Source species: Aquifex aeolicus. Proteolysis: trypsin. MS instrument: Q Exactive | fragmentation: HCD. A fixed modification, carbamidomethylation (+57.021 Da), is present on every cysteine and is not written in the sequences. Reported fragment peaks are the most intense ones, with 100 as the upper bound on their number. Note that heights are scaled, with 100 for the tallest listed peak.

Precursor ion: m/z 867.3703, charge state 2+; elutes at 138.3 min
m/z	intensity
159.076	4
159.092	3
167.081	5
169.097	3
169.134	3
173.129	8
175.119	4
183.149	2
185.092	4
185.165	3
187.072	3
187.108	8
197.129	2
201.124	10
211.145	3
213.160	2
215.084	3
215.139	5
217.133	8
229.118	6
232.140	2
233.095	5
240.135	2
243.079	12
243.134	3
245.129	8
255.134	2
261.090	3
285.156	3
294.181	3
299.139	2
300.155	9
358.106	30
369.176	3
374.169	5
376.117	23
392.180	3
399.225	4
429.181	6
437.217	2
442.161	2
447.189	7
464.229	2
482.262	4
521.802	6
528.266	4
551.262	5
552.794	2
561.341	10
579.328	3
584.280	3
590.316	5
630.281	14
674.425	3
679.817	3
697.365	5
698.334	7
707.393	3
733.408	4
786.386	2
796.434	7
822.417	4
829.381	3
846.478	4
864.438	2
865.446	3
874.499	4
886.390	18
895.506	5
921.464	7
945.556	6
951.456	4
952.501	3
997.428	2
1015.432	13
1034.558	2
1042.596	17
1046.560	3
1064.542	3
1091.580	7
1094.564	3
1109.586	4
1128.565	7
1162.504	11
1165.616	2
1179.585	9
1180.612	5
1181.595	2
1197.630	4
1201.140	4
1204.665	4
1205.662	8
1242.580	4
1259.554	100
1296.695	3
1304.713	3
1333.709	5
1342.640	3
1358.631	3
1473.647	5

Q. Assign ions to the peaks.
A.
175.12: y1 +R
232.14: y2 +G
464.23: y4 +TM
551.26: y5 +S
698.33: y6 +F
886.39: y8 +GM
1015.43: y9 +E
1162.50: y10 +F
1259.55: y11 +P
630.28: y11(2+)
1358.63: y12 +V
679.82: y12(2+)
1473.65: y13 +D
261.09: b2 +EM
376.12: b3 +D
997.43: y9-H2O
243.08: b2-H2O
358.11: b3-H2O
233.10: a2
159.08: int. EG-CO
169.13: int. VP-CO
187.07: int. EG
197.13: int. VP
217.13: int. PF-CO
245.13: int. PF
374.17: int. PFE

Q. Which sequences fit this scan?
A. EMDVPFEGMFSTMGR
Confidence: 99%

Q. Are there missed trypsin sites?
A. No site was missed.